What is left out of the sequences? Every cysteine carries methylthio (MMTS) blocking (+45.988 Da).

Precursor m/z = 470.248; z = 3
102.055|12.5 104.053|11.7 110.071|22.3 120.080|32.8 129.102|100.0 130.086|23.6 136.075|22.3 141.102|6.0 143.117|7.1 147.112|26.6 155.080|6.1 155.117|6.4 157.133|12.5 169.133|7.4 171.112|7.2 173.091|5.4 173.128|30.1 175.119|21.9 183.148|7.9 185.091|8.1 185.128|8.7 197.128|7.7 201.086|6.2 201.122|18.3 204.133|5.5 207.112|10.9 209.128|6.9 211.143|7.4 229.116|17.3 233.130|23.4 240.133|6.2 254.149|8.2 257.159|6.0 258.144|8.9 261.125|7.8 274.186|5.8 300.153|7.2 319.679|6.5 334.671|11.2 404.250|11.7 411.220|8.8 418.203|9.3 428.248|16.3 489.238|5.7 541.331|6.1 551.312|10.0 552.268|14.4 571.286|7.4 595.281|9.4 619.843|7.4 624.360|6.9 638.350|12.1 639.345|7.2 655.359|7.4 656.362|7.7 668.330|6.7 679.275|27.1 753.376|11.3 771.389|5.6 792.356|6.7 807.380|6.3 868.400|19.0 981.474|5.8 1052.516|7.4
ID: KVEALDDSFKEK
Confidence: near certain
Not ruled out: none
Chemical formula: C62H101N15O22
Matched intensity: 44%
Backbone bonds with an ion: 8 of 11
Source protein: THO complex subunit HPR1 (HPR1, P17629)
Location: 612-623
Organism: Saccharomyces cerevisiae
Residues the ladder does not order: K1-E3, K10-E11
Marked peaks: {"Imm-E": 102.055, "Imm-F": 120.080, "y1-H2O+": 129.102, "y1-NH3+": 130.086, "y1+": 147.112, "b2-NH3+": 211.143, "y2-H2O+": 258.144, "VEA internal": 300.153, "y5++": 319.679, "y3+": 404.250, "b4-NH3+": 411.220, "b4+": 428.248, "b5+": 541.331, "y4+": 551.312, "y5+": 638.350, "b6-NH3+": 639.345, "b6+": 656.362, "y6+": 753.376, "b7+": 771.389, "y7+": 868.400, "y8+": 981.474, "y9+": 1052.516}

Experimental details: Species of origin: Saccharomyces cerevisiae. Sample conditions: material: whole cell lysate, affinity pulldown eluate; medium: YPD; time: mid-exponential phase. Proteolytic enzyme: trypsin. The data come from Q Exactive.